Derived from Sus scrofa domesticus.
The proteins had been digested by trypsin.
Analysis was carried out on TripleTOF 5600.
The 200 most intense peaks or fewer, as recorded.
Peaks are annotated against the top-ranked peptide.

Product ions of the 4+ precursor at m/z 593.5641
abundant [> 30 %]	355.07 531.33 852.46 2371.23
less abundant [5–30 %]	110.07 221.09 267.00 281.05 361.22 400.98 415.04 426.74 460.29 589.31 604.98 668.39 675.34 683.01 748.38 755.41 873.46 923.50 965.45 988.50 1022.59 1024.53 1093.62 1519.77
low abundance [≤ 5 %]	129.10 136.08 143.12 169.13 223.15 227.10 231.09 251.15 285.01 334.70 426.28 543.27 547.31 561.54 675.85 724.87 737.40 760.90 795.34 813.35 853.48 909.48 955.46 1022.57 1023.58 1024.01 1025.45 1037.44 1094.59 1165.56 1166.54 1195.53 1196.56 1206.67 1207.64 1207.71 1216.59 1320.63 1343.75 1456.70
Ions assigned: 110.07 is imm H, 334.70 is y6^2, 361.22 is y3, 426.74 is y8^2, 460.29 is y4, 531.33 is y5, 547.31 is y11^2, 561.54 is y21^4, 589.31 is p-NH3^4, 668.39 is y6, 675.34 is b12^2, 683.01 is y19^3, 724.87 is b13^2, 737.40 is y7-H2O, 748.38 is y21^3, 755.41 is y7, 852.46 is y8, 873.46 is y16^2, 923.50 is y9, 1022.57 is y10, 1023.58 is y10+i, 1024.01 is y19^2, 1093.62 is y11, 1165.56 is b10, 1206.67 is y12, 1343.75 is y13, 1519.77 is b14, 2371.23 is p
Top hit: KPVTEAQNC[+57.0215]HLAVAPSHAVVSR
Confidence in the match: very high, 99%
Modified residues: carbamidomethylation on C9; Chemical formula: C101H167N33O31S; Monoisotopic mass: 2370.2226 Da; Mass error: +2.0 ppm; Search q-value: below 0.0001; Observed mass: 2370.227 Da; Order not shown by the fragments: P2-V3, T4-A6, Q7-C9, V20-R22